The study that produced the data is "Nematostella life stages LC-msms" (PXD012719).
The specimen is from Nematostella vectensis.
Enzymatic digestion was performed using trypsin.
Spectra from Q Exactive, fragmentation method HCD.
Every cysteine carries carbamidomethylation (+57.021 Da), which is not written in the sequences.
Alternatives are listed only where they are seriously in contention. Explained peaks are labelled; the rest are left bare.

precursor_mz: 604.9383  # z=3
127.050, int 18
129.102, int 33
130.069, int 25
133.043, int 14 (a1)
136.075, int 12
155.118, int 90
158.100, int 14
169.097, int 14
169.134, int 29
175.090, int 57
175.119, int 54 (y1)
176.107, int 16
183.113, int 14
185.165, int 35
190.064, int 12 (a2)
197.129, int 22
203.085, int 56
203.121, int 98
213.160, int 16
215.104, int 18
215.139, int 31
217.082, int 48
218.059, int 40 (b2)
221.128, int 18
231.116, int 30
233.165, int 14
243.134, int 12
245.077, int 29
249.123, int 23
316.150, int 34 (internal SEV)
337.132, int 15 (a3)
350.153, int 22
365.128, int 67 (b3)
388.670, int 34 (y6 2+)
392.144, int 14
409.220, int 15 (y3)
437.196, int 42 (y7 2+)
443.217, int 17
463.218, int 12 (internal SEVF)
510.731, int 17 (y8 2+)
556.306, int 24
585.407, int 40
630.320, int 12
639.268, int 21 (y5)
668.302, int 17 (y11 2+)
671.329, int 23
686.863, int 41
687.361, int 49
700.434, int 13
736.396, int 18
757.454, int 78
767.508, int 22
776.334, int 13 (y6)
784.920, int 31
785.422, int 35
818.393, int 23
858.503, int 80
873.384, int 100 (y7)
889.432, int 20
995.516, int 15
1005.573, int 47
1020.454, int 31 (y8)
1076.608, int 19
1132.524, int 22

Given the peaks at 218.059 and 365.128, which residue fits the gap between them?
They sit 147.069 apart, and that matches phenylalanine (F) (residue mass 147.068).

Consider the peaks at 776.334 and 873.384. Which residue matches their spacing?
The residue mass of proline (P) is 97.053, which matches the gap of 97.050.

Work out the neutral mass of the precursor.
(m/z − 1.00728) × 3 = 1811.793 Da.

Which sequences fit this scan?
CGFISEVFPHDDFSR [very high]

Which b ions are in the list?
b2 and b3.